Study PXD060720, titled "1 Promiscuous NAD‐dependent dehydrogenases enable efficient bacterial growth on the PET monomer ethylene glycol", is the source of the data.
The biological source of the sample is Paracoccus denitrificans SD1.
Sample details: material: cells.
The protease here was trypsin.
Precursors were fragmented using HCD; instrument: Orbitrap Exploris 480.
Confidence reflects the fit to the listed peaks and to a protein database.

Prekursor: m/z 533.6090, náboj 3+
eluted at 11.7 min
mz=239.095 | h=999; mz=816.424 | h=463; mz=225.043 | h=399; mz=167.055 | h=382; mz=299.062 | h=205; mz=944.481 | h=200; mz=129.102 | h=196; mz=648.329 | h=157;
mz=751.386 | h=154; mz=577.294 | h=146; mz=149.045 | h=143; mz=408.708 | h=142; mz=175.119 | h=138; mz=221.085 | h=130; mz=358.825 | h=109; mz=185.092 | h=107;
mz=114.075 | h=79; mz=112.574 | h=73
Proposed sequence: PSEVNKGAPAAETTAR (probable)
Modifications: none; Molecular formula: C66H111N21O25; Calculated monoisotopic mass: 1597.8060 Da; Precursor mass error: -0.5 ppm; Bond coverage: 7 of 15; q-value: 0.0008; Protein: Pyruvate dehydrogenase complex repressor (Pden_2929, A1B669); Precursor neutral mass: 1597.805 Da; Residues the ladder does not order: E3-K6, G7-A8, P9-A10, E12-A15
Matched peaks: 175.119 = y1+, 185.092 = b2+, 408.708 = y8++, 577.294 = y5+, 648.329 = y6+, 751.386 = y15++, 816.424 = y8+, 944.481 = y10+